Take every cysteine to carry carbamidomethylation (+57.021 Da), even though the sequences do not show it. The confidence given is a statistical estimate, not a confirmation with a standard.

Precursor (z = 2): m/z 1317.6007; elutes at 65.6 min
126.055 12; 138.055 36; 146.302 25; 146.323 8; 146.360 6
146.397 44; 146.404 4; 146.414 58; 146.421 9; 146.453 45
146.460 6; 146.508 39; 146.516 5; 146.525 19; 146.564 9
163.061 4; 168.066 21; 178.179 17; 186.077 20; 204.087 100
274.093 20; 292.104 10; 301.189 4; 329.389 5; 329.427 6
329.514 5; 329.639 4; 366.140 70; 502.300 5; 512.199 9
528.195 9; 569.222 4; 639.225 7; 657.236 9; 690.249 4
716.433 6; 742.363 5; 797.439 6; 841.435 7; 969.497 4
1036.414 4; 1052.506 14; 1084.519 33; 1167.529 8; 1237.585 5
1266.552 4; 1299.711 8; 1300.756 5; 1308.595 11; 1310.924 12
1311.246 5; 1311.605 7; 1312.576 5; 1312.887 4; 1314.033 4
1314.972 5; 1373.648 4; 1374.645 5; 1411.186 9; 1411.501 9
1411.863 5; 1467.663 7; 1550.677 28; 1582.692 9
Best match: ALAEEVEVQDGPNDDGEMFMRPGK (90%)
Mods: none; Calculated mass: 2633.1738 Da; Mass error: +5.0 ppm; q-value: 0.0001; Source protein: Cytochrome c1, heme protein, mitochondrial (Cyc1, Q9D0M3); Observed mass: 2633.187 Da
Peak annotations:
y3 +PGK: 301.189
y9: 1052.506
y10 +D: 1167.529
y14: 1550.677
b7: 742.363
b8 +V: 841.435
b9 +Q: 969.497
b10 +D: 1084.519
b14: 1467.663
b15 +D: 1582.692
p-H2O++: 1308.595

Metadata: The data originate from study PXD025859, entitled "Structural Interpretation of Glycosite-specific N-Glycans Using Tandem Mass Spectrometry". Conditions of this sample: organism: Mus musculus; material: brain; treatment: untreated; extract: MAX glycopeptide enrichment. The proteins were cleaved with trypsin. The spectra come from Orbitrap Fusion Lumos, and fragmentation was by HCD.